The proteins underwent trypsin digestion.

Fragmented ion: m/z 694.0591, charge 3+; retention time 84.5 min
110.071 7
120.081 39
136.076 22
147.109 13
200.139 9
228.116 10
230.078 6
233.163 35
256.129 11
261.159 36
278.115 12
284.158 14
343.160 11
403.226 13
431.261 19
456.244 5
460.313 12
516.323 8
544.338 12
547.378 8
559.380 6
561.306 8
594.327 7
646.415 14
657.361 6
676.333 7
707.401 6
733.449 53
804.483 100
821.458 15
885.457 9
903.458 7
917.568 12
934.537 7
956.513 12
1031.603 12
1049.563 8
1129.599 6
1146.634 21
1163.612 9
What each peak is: y4 460.313; y5 559.380; y6 646.415; y7 733.449; y8 804.483; y9 917.568; y10 1031.603; y11 1146.634; b2 261.159; b4 431.261; b6 707.401; b7 821.458; b8 934.537; b9 1049.563; b10 1163.612; y11-NH3 1129.599; a2 233.163; internal-DN 230.078; internal-YN 278.115; internal-NID 343.160; internal-IDNI 456.244; F immonium 120.081; Y immonium 136.076
ID: IFIGIYNIDNIASSVSIIK
Certainty: 0.99
Modifications: none | Chemical formula: C97H158N22O28 | Theoretical neutral mass: 2079.1616 Da | Mass error: -2.9 ppm | Backbone bonds with an ion: 12 of 18 | Observed mass: 2079.155 Da | Stretches of unproven order: I1-F2, I3-G4, I5-Y6, S16-K19